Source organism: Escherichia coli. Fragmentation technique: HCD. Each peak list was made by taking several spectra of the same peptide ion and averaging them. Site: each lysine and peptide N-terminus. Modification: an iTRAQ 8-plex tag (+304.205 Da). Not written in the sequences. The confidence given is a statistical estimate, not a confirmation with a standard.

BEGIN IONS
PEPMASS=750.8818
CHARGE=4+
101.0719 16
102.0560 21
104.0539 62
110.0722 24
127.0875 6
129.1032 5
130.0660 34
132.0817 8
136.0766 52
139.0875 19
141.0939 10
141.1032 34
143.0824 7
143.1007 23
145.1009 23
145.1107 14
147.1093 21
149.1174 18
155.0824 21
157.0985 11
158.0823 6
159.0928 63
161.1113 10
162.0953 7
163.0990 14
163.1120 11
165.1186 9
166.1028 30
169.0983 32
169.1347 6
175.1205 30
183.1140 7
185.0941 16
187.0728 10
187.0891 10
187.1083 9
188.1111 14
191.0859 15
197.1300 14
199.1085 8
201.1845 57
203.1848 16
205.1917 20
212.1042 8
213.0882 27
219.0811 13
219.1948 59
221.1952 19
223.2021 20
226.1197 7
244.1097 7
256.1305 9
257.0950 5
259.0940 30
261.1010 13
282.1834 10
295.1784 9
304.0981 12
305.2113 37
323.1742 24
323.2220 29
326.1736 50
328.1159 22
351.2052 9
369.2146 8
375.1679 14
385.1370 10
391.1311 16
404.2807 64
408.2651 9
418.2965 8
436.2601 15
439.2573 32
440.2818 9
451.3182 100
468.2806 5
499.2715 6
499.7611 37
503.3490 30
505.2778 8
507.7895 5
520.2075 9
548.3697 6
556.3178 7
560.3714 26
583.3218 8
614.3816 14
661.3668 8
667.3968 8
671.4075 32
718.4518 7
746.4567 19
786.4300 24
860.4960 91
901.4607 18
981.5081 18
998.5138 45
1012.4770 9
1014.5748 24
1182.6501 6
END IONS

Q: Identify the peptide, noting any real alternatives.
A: VVGWNPGPALSVSMGDMPDDGYK
Posterior probability: 99%
Close rivals: none close

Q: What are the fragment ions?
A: y1 451.3182, y2 614.3816, y3 671.4075, y4 786.4300, y5 901.4607, y6 998.5138, y6^2 499.7611, b1 404.2807, b2 503.3490, b3 560.3714, b4 746.4567, b5 860.4960, b7 1014.5748, b9 1182.6501, a4 718.4518, internal GPA 226.1197, internal PAL 282.1834, internal MGD 304.0981, internal PGPA 323.1742, internal PDD 328.1159, internal PALS 369.2146, internal VSMG 375.1679, internal PDDG 385.1370, internal SMGD 391.1311, internal PGPAL 436.2601, internal PALSV 468.2806, immonium M 104.0539, immonium Y 136.0766, immonium W 159.0928, tag ion 305.2113

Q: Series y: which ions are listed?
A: y1, y2, y3, y4, y5 and y6.

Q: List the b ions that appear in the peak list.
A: b1, b2, b3, b4, b5, b7 and b9.